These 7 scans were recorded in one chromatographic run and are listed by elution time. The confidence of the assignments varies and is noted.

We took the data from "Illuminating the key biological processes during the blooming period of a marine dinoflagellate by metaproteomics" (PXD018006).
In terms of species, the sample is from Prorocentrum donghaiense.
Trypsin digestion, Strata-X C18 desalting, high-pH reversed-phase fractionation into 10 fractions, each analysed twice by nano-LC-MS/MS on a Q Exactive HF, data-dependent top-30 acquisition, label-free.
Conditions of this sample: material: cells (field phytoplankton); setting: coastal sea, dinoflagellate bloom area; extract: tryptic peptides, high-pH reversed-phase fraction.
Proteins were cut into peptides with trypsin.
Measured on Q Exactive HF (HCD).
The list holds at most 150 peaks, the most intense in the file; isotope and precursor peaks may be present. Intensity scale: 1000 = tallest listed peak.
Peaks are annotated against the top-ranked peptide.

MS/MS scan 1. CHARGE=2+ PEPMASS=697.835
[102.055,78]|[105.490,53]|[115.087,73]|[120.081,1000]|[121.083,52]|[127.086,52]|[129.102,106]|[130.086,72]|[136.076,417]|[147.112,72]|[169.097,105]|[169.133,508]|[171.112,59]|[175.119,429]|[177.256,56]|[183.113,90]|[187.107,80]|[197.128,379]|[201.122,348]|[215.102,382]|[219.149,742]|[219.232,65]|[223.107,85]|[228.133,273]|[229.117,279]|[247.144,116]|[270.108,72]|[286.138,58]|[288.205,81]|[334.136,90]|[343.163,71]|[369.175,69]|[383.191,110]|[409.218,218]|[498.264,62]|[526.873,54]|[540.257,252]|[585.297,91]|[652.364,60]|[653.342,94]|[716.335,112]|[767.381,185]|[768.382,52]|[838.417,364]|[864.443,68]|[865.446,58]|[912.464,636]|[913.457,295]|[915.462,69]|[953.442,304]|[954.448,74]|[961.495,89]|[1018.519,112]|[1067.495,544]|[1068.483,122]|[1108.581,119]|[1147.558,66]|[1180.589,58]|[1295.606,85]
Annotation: 175.119 y1 +R, 409.218 y3 +AY, 540.257 y4 +M, 653.342 y5 +I, 767.381 y6 +N, 838.417 y7 +A, 953.442 y8 +N[+0.9840], 1067.495 y9 +N, 1180.589 y10 +I, 1295.606 y11 +D, 215.102 b2 +VD, 187.107 a2, 343.163 int(DIN), 136.076 imm. Y, 768.382 y6 13C, 954.448 y8 13C
Sequence: VDINN[+0.9840]ANIMAYR (high)
Molecular formula: C59H95N17O20S
Cleavages seen: 10 of 11
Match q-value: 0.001

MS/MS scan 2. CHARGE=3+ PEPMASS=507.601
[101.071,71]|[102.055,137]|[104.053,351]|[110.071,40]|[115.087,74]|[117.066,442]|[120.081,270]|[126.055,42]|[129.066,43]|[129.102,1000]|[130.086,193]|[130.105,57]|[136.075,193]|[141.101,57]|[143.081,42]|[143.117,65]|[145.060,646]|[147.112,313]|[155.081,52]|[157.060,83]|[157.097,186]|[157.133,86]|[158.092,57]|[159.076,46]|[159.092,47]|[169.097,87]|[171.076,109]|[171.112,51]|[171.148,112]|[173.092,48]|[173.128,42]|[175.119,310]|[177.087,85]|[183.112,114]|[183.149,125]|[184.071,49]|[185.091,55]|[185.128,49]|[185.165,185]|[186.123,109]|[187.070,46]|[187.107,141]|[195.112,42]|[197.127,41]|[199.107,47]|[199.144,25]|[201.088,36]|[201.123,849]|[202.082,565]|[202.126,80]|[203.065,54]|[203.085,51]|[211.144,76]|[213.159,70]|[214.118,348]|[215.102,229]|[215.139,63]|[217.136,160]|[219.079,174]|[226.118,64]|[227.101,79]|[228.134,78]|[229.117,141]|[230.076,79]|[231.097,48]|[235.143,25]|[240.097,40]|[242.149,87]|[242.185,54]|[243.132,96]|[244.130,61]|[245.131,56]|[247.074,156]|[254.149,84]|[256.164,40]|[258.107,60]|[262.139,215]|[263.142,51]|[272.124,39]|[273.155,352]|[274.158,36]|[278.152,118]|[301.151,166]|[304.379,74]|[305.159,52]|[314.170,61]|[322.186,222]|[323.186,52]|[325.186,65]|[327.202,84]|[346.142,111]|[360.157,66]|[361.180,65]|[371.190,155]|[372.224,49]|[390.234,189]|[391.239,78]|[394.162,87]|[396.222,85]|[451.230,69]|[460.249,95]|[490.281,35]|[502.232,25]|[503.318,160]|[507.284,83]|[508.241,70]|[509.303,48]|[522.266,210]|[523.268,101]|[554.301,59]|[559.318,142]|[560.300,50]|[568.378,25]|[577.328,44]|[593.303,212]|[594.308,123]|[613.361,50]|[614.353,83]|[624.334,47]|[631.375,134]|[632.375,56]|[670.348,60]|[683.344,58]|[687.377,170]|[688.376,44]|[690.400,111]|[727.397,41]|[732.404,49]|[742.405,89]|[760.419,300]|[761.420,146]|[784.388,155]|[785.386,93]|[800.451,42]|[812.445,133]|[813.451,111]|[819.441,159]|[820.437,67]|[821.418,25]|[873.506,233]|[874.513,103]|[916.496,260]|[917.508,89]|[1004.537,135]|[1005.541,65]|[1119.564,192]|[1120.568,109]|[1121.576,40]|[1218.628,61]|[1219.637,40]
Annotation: 147.112 y1 +K, 262.139 y2 +D, 390.234 y3 +K, 503.318 y4 +L, 631.375 y5 +Q, 760.419 y6 +E, 873.506 y7 +L, 1004.537 y8 +M, 1119.564 y9 +D, 1218.628 y10 +V, 145.060 b2 +SG, 202.082 b3 +G, 301.151 b4 +V, 129.102 y1-H2O, 130.086 y1-NH3, 244.130 y2-H2O, 372.224 y3-H2O, 187.107 y3-NH3²⁺, 613.361 y5-H2O, 614.353 y5-NH3, 742.405 y6-H2O, 184.071 b3-H2O, 117.066 a2, 273.155 a4, 214.118 int(GGV), 256.164 int(GVV), 314.170 int(VVD), 346.142 int(VDM), 360.157 int(DML), 371.190 int(LEQ), 502.232 int(MLEQ), 101.071 imm. Q, 102.055 imm. E, 104.053 imm. M, 130.105 y1-H2O 13C, 203.085 b3 13C, 263.142 y2 13C, 274.158 a4 13C, 391.239 y3 13C, 632.375 y5 13C, 761.420 y6 13C, 874.513 y7 13C, 1005.541 y8 13C, 1120.568 y9 13C, 1121.576 y9 13C2, 1219.637 y10 13C
Sequence: SGGVVDMLEQLKDK as its M+2 isotope (high)
Molecular formula: C64H111N17O23S
Cleavages seen: 12 of 13
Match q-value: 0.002

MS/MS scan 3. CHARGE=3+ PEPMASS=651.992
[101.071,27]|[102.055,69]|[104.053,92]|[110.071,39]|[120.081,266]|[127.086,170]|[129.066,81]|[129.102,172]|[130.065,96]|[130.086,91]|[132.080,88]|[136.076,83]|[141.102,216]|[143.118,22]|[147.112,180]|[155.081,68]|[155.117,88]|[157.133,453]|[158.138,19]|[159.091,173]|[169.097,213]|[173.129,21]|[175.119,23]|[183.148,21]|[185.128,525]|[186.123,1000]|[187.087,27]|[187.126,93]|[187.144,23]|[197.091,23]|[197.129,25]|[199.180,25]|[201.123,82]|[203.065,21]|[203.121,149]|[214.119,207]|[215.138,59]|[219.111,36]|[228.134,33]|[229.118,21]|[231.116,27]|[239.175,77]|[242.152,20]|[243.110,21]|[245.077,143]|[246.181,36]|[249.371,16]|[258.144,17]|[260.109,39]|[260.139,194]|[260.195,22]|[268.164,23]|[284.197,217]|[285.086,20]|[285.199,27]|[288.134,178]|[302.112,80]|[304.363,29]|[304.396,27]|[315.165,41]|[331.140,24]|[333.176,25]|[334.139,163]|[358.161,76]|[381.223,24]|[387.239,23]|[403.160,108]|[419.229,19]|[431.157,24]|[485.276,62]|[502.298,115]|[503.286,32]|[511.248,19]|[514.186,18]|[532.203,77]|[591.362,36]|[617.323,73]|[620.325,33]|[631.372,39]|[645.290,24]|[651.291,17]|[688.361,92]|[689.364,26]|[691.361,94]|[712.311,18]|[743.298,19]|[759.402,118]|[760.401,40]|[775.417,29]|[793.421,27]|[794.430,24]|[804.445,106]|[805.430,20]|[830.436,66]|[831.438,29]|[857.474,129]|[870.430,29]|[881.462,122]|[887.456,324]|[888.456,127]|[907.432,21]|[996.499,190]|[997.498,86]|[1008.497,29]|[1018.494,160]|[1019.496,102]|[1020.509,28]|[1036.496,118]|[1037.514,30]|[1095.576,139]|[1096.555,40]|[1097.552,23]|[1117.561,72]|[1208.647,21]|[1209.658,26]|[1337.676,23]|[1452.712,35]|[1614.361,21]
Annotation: 147.112 y1 +K, 246.181 y2 +V, 503.286 y4 +EQ, 631.372 y5 +K, 881.462 y7 +SY, 996.499 y8 +D, 1095.576 y9 +V, 1208.647 y10 +L, 1337.676 y11 +E, 1452.712 y12 +D, 870.430 y14²⁺ +TW, 214.119 b2 +NV, 315.165 b3 +T, 129.102 y1-H2O, 130.086 y1-NH3, 485.276 y4-H2O, 197.091 b2-NH3, 186.123 a2, 358.161 int(DEL), 403.160 int(TWD), 431.157 int(WDE), 532.203 int(TWDE), 101.071 imm. Q, 102.055 imm. E, 136.076 imm. Y, 159.091 imm. W, 187.126 a2 13C, 997.498 y8 13C, 1209.658 y10 13C
Sequence: NVTWDELVDSYKEQVK as its M+1 isotope (high)
Molecular formula: C87H133N21O30
Cleavages seen: 12 of 15
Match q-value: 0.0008

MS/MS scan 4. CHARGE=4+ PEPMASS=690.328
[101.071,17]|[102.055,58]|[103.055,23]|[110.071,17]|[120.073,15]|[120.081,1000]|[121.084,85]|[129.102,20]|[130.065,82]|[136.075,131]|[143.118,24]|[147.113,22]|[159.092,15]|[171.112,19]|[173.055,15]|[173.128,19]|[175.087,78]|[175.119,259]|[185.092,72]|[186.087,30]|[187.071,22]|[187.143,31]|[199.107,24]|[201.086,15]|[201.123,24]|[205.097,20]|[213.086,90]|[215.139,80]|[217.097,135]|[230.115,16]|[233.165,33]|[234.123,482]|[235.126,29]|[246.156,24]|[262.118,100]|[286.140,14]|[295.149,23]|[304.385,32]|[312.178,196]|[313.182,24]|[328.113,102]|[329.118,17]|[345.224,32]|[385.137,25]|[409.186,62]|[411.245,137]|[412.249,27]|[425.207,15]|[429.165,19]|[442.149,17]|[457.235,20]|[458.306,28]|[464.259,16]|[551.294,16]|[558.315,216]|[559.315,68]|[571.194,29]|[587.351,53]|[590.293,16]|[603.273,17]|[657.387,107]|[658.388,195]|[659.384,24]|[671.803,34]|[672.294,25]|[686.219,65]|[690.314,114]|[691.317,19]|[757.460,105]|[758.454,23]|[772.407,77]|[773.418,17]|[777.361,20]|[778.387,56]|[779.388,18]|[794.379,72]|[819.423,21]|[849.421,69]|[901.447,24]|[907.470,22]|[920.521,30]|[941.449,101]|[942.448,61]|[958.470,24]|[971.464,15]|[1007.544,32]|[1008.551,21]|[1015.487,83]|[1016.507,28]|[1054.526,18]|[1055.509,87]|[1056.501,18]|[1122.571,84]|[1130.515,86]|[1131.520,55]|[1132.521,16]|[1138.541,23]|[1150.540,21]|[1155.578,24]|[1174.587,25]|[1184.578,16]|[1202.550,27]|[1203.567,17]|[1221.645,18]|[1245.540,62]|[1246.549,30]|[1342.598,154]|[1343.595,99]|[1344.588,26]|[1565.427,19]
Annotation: none
Sequence: unknown

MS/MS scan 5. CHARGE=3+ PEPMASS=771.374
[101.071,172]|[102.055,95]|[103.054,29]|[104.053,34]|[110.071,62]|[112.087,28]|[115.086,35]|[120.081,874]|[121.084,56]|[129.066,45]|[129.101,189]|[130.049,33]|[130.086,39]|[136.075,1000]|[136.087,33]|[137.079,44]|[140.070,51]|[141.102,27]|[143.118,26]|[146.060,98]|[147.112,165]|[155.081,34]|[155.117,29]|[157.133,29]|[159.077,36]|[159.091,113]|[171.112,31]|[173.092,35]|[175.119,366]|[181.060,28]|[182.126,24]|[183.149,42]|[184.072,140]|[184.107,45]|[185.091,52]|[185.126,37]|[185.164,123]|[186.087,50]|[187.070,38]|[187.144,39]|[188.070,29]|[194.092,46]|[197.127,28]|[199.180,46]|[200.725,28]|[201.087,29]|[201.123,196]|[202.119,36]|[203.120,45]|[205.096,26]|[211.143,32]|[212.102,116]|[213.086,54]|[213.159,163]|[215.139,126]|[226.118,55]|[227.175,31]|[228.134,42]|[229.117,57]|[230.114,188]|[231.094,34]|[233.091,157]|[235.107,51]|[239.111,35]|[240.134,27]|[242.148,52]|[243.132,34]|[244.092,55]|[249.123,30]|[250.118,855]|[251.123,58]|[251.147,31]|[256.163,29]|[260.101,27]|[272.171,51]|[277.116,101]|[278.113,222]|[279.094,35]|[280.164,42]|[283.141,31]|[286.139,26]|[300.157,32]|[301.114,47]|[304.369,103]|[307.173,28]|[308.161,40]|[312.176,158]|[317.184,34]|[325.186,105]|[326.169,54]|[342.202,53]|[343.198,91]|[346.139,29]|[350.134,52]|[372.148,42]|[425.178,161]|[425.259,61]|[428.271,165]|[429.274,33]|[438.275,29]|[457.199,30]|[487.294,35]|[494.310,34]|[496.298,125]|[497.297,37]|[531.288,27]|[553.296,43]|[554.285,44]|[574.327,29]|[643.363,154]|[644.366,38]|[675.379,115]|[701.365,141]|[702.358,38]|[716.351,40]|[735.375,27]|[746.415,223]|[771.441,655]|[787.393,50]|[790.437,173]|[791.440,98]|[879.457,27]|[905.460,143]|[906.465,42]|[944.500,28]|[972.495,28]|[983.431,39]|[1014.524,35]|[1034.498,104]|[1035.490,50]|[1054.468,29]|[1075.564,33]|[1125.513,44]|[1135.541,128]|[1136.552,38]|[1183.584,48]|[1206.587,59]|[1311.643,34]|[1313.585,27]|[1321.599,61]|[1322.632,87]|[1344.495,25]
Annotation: 175.119 y1 +R, 312.176 y2 +H, 425.259 y3 +L, 496.298 y4 +A, 643.363 y5 +F, 790.437 y6 +F, 905.460 y7 +D, 1034.498 y8 +E, 1135.541 y9 +T, 1206.587 y10 +A, 1321.599 y11 +D, 230.114 b2 +QT, 343.198 b3 +L, 212.102 b2-H2O, 213.086 b2-NH3, 325.186 b3-H2O, 326.169 b3-NH3, 438.275 b4-H2O, 553.296 b5-H2O, 554.285 b5-NH3, 716.351 b6-H2O, 787.393 b7-H2O, 101.071 a1, 202.119 a2, 129.066 int(AG), 155.081 int(AT-H2O), 157.133 int(AL-CO), 159.077 int(DA-CO), 173.092 int(AT), 185.126 int(AL), 186.087 int(GQ), 187.070 int(DA), 187.144 int(TL-CO), 197.127 int(TL-H2O), 199.180 int(LL-CO), 201.123 int(LD-CO), 215.139 int(TL), 227.175 int(LL), 229.117 int(LD), 235.107 int(YA), 244.092 int(QD), 251.147 int(LH), 279.094 int(DY), 301.114 int(GQD), 342.202 int(LLD), 350.134 int(DYA), 372.148 int(AGQD), 102.055 imm. E, 110.071 imm. H, 112.087 imm. R-NH3, 120.081 imm. F, 136.075 imm. Y, 121.084 imm. F 13C, 137.079 imm. Y 13C, 497.297 y4 13C, 644.366 y5 13C, 791.440 y6 13C, 906.465 y7 13C, 1136.552 y9 13C
Sequence: QTLLDYAGQDATEDFFALHR as its M+1 isotope (high)
Molecular formula: C103H151N27O34
Cleavages seen: 13 of 19
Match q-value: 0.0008

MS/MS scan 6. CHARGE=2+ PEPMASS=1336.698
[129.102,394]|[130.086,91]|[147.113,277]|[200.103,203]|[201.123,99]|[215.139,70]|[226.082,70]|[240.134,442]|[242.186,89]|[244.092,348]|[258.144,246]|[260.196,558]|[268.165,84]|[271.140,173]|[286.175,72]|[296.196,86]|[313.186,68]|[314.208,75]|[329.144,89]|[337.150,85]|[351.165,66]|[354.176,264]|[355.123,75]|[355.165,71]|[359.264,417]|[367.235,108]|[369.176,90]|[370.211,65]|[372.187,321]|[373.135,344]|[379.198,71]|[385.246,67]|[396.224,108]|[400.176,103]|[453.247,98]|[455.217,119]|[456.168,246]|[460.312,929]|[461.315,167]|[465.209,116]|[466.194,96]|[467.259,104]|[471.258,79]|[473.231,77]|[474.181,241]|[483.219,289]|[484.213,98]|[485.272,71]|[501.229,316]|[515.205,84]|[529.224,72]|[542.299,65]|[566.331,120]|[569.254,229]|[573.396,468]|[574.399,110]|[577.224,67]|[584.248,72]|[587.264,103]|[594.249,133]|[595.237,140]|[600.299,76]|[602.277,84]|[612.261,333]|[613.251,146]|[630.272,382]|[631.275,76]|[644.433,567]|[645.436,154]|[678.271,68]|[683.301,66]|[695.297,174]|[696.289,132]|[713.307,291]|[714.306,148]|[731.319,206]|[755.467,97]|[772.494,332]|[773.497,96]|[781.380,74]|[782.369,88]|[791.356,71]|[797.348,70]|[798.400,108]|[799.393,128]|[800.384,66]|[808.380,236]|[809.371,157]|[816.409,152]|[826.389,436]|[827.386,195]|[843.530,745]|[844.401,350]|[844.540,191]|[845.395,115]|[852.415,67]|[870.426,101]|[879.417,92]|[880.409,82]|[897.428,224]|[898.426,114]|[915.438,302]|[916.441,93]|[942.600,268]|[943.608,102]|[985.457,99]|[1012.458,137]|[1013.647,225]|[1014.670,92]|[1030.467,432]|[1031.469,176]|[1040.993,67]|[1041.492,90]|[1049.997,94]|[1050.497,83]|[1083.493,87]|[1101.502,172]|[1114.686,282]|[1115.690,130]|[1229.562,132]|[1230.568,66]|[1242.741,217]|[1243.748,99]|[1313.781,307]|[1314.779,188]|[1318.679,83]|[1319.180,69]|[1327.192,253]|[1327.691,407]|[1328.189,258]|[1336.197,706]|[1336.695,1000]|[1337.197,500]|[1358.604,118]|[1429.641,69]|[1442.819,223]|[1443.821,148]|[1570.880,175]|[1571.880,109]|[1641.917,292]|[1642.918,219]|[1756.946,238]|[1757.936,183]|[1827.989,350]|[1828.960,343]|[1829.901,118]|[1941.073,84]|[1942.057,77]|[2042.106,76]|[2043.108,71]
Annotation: 147.113 y1 +K, 260.196 y2 +L, 359.264 y3 +V, 460.312 y4 +T, 573.396 y5 +L, 644.433 y6 +A, 772.494 y7 +Q, 843.530 y8 +A, 942.600 y9 +V, 1114.686 y11 +TA, 1242.741 y12 +Q, 1313.781 y13 +A, 1442.819 y14 +E, 1570.880 y15 +Q, 1641.917 y16 +A, 1756.946 y17 +D, 1827.989 y18 +A, 1941.073 y19 +I, 2042.106 y20 +T, 258.144 b2 +EK, 372.187 b3 +N, 501.229 b4 +E, 630.272 b5 +E, 731.319 b6 +T, 844.401 b7 +I, 915.438 b8 +A, 1030.467 b9 +D, 1101.502 b10 +A, 1229.562 b11 +Q, 1358.604 b12 +E, 1429.641 b13 +A, 1049.997 b20²⁺, 129.102 y1-H2O, 130.086 y1-NH3, 242.186 y2-H2O, 755.467 y7-NH3, 240.134 b2-H2O, 354.176 b3-H2O, 355.165 b3-NH3, 483.219 b4-H2O, 612.261 b5-H2O, 613.251 b5-NH3, 713.307 b6-H2O, 826.389 b7-H2O, 897.428 b8-H2O, 1012.458 b9-H2O, 1083.493 b10-H2O, 1040.993 b20-H2O²⁺, 473.231 a4, 602.277 a5, 816.409 a7, 1327.192 precursor-H2O²⁺, 1336.197 precursor²⁺, 200.103 int(AQ), 201.123 int(TV), 215.139 int(TI), 226.082 int(NE-H2O), 244.092 int(NE), 268.165 int(TIA-H2O), 271.140 int(AQA), 286.175 int(TIA), 296.196 int(LTV-H2O), 313.186 int(QAL), 314.208 int(LTV), 329.144 int(AQE), 355.123 int(NEE-H2O), 370.211 int(AVAQ), 373.135 int(NEE), 385.246 int(ALTV), 474.181 int(NEET), 461.315 y4 13C, 574.399 y5 13C, 631.275 b5 13C, 645.436 y6 13C, 714.306 b6-H2O 13C, 773.497 y7 13C, 827.386 b7-H2O 13C, 844.540 y8 13C, 898.426 b8-H2O 13C, 916.441 b8 13C, 943.608 y9 13C, 1031.469 b9 13C, 1041.492 b20-H2O²⁺ 13C, 1050.497 b20²⁺ 13C, 1115.690 y11 13C, 1230.568 b11 13C, 1243.748 y12 13C, 1314.779 y13 13C, 1327.691 precursor-H2O²⁺ 13C, 1328.189 precursor-H2O²⁺ 13C2, 1336.695 precursor²⁺ 13C, 1337.197 precursor²⁺ 13C2, 1443.821 y14 13C, 1571.880 y15 13C, 1642.918 y16 13C, 1757.936 y17 13C, 2043.108 y20 13C
Sequence: EKNEETIADAQEAQTAVAQALTVLK as its M+1 isotope (high)
Molecular formula: C113H191N31O43
Cleavages seen: 22 of 24
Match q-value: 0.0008

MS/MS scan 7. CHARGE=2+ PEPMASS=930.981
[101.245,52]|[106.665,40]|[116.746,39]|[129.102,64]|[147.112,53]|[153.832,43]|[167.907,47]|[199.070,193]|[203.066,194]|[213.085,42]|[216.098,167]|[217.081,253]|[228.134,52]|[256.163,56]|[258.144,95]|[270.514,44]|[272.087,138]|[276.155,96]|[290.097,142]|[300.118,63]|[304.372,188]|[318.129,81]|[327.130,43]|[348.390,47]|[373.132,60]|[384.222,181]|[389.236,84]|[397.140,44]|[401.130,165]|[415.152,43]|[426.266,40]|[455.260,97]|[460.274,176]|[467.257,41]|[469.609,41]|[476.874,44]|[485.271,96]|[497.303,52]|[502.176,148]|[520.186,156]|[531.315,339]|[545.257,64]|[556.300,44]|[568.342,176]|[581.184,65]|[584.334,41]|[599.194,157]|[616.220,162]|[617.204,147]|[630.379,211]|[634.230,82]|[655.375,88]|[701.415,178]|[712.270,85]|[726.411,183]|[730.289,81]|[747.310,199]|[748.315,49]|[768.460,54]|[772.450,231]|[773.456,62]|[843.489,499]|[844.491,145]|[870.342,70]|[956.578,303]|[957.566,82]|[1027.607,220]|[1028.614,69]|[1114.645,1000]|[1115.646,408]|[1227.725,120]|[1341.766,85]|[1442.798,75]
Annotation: none
Sequence: unassigned